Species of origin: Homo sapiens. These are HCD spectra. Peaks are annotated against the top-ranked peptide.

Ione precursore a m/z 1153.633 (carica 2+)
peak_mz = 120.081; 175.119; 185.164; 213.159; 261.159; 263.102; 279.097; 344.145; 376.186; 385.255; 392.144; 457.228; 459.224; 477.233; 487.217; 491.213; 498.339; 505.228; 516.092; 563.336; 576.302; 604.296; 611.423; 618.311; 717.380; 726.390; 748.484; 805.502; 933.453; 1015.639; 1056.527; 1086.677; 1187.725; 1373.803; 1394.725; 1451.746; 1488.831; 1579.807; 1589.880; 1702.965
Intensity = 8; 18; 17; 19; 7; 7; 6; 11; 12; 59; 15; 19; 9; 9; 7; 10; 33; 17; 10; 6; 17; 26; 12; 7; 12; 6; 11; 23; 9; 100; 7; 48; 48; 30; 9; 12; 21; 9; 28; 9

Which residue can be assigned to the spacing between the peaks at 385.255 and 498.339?
The difference is 113.084, which corresponds to leucine or isoleucine (L/I), residue mass 113.084.

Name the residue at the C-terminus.
Arginine, symbol R.

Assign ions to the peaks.
120.081	imm(F)
175.119	y1
185.164	a2
213.159	b2
261.159	internal FL
263.102	internal DF
344.145	internal VED
376.186	internal DFL
385.255	y3
392.144	internal EDF
457.228	b4
477.233	internal DFLT
491.213	internal VEDF
498.339	y4
505.228	internal EDFL
576.302	a5
604.296	b5
611.423	y5
717.380	b6
748.484	y6
805.502	y7
933.453	b8
1015.639	y9
1086.677	y10
1187.725	y11
1373.803	y12
1488.831	y13
1589.880	y14
1702.965	y15

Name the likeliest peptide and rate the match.
- IVEDFLTDWTAPIGHILPLR	0.99